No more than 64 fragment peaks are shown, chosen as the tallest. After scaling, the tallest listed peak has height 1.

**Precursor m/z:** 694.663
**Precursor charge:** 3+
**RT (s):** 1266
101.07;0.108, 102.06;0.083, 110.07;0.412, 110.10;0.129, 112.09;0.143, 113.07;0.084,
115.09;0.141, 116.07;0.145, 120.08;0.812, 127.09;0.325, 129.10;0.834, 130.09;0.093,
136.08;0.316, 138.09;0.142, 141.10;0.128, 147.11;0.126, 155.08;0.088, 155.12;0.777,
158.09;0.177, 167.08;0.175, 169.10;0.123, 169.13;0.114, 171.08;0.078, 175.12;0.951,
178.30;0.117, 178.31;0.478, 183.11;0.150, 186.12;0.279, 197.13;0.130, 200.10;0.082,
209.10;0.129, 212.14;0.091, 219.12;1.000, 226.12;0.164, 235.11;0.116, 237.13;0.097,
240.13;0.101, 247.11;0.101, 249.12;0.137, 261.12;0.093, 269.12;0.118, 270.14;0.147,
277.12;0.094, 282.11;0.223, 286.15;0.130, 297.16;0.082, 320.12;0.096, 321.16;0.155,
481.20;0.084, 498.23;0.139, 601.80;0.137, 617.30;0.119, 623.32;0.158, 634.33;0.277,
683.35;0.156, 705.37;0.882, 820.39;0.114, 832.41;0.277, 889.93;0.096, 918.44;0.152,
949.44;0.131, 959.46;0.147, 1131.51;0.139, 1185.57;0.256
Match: M[Oxidation]VGDFEGKPREDAPYAQR - confident
PTMs: oxidation on M1
Theoretical neutral mass: 2080.9636 Da
Backbone bonds with an ion: 9 of 17
Protein match: Titin-like (O3P69_009309, A0AAW0TA07)
Assigned peaks: immonium Q (101.07), immonium E (102.06), immonium R-NH3 (112.09), immonium F (120.08), immonium Y (136.08), int(AP-CO) (141.10), y1-NH3 (158.09), int(AP) (169.10), y1 (175.12), b2-CH4SO (183.11), int(GK) (186.12), int(AQ) (200.10), a2 (219.12), int(YA) (235.11), b3-CH4SO (240.13), b2 (247.11), int(FE-CO) (249.12), int(PY) (261.12), int(FE) (277.12), y2-NH3 (286.15), int(GDF) (320.12), int(PRED) (498.23), y10²⁺ (601.80), y5-NH3 (617.30), y5 (634.33), y6 (705.37), y7 (820.39), y14²⁺ (832.41), y15²⁺ (889.93), y16²⁺ (918.44), y8 (949.44), y17-NH3²⁺ (959.46), y10-NH3 (1185.57)

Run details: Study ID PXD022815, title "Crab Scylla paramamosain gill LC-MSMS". Species of origin: Scylla paramamosain. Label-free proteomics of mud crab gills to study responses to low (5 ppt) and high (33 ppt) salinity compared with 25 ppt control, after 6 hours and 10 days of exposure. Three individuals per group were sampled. The proteins were cleaved with trypsin. How were the spectra acquired? On Orbitrap Fusion Lumos, using HCD.